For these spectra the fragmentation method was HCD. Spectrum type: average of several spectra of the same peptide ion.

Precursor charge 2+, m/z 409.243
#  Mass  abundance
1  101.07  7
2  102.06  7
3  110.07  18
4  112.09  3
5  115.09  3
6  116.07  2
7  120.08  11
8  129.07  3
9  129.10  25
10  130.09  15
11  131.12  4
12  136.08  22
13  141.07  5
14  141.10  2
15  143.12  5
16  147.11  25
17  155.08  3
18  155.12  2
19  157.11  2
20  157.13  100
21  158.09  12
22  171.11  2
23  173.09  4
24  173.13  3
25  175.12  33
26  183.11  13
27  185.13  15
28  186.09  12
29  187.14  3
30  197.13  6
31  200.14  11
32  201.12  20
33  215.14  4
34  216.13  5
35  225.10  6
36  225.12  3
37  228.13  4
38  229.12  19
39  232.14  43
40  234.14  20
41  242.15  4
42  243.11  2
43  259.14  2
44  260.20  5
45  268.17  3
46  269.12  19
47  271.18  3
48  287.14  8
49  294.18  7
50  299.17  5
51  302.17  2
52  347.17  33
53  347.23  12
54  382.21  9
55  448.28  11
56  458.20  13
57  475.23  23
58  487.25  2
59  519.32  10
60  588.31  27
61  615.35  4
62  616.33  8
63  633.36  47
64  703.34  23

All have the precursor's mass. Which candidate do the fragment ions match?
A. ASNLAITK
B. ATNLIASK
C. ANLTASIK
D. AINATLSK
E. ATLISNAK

AINATLSK, labeled D. Looking at matched b and y ions, we get 1 for A, 4 for B, 6 for C, 8 for D and 2 for E.

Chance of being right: 99%
What each peak is: 147.11 = y1 | 234.14 = y2 | 347.23 = y3 | 448.28 = y4 | 519.32 = y5 | 633.36 = y6 | 185.13 = b2 | 299.17 = b3 | 129.10 = y1-H2O | 130.09 = y1-NH3 | 216.13 = y2-H2O | 615.35 = y6-H2O | 616.33 = y6-NH3 | 157.13 = a2 | 271.18 = a3 | 269.12 = internal NAT-H2O | 287.14 = internal NAT | 302.17 = internal TLS